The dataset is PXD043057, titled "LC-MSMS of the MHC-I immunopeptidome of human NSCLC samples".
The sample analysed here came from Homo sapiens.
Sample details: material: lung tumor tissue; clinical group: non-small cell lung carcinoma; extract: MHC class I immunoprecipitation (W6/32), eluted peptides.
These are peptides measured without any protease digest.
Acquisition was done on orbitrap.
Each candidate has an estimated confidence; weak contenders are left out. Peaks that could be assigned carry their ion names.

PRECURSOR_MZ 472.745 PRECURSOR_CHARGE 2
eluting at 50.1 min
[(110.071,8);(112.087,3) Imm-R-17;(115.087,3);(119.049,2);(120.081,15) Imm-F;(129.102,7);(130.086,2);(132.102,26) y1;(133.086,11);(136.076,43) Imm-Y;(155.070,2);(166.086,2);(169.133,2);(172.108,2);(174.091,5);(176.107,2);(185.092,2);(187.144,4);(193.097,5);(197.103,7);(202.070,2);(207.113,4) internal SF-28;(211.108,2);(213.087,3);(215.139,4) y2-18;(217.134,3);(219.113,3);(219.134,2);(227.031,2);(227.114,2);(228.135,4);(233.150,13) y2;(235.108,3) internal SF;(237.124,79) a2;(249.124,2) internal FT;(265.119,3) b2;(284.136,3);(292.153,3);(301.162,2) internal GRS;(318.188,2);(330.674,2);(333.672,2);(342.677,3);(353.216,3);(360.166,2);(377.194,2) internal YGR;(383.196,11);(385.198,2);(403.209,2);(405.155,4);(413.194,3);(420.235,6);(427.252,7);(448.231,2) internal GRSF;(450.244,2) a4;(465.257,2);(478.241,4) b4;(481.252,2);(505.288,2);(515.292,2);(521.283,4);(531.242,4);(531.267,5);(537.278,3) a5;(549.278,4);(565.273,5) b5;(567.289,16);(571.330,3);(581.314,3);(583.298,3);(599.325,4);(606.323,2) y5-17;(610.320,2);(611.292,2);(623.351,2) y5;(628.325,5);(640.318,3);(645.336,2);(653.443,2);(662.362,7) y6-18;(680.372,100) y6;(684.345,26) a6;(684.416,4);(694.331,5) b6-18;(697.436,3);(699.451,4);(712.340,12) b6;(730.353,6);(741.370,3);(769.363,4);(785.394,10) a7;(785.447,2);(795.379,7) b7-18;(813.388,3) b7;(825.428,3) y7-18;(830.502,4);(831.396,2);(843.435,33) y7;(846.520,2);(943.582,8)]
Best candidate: TYGRSFTL
How sure: near certain, 99%
Elemental formula: C43H65N11O13
Calculated monoisotopic mass: 943.4763 Da
Intensity explained: 62%
Organism: Homo sapiens